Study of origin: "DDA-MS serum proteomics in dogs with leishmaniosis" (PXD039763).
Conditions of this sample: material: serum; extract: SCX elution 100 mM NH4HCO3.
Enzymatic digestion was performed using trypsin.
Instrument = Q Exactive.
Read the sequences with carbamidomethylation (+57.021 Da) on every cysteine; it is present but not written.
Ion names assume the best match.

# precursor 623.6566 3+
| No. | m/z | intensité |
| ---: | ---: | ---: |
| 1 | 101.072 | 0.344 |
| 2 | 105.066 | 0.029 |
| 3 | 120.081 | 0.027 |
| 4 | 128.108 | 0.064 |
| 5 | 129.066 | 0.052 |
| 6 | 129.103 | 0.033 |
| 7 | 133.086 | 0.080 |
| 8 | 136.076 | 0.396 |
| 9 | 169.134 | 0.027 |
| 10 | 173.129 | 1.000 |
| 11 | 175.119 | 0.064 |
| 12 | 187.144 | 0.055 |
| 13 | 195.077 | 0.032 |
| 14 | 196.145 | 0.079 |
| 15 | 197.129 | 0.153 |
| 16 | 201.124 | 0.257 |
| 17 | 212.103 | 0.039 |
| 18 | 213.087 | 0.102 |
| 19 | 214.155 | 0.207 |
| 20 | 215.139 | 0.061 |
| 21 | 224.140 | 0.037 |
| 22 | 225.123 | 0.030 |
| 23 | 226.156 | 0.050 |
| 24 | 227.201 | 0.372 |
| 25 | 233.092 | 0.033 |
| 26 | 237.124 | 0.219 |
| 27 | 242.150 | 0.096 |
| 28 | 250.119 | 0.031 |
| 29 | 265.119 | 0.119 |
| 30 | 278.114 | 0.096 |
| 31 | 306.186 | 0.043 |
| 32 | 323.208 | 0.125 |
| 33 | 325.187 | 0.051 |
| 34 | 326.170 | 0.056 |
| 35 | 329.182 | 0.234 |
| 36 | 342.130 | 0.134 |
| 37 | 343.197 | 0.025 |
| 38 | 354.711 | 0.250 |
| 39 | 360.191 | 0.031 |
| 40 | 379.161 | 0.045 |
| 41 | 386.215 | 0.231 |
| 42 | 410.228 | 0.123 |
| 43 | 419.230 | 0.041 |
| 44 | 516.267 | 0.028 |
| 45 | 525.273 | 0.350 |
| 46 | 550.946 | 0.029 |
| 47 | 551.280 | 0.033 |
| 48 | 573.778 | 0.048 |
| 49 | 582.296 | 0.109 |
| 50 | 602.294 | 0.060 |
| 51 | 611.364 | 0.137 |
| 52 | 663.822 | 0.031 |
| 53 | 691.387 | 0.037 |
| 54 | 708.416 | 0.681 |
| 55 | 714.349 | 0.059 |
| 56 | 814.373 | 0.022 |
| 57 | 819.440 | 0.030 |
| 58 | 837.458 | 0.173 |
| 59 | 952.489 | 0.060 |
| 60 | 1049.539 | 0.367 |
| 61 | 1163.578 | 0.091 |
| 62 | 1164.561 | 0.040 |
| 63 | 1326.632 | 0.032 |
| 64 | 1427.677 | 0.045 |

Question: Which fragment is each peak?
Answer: {"101.07": "imm(Q)", "136.08": "imm(Y)", "173.13": "a2", "175.12": "y1", "187.14": "int. IT-CO", "197.13": "int. IT-H2O", "201.12": "b2", "212.10": "int. NP", "213.09": "int. PD", "214.16": "int. IQ-CO", "215.14": "int. IT", "226.16": "int. PK", "237.12": "int. TY-CO", "242.15": "int. IQ", "250.12": "int. YN-CO", "265.12": "int. TY", "278.11": "int. YN", "306.19": "y5²⁺", "323.21": "int. PPK", "325.19": "int. QIT-H2O", "329.18": "b3", "342.13": "int. PDE", "343.20": "int. QIT", "354.71": "y6²⁺", "379.16": "int. TYN", "386.22": "y3", "410.23": "y7-H2O²⁺", "419.23": "y7²⁺", "516.27": "y9-H2O²⁺", "525.27": "y9²⁺", "573.78": "y10-NH3²⁺", "582.30": "y10²⁺", "611.36": "y5", "663.82": "y11²⁺", "691.39": "y6-NH3", "708.42": "y6", "714.35": "y12²⁺", "819.44": "y7-H2O", "837.46": "y7", "952.49": "y8", "1049.54": "y9", "1163.58": "y10"}

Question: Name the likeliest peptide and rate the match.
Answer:
1) SIQITYNPDEPPKPNR, probability 99%

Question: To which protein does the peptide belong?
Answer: Fibrinogen gamma chain (FGG, A0A8P0TNR1), residues 89 to 104.

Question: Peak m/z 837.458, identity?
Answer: The ion at m/z 837.458 is y7, corresponding to the last 7 residues (EPPKPNR), charge 1+.

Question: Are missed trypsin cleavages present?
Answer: The peptide contains none.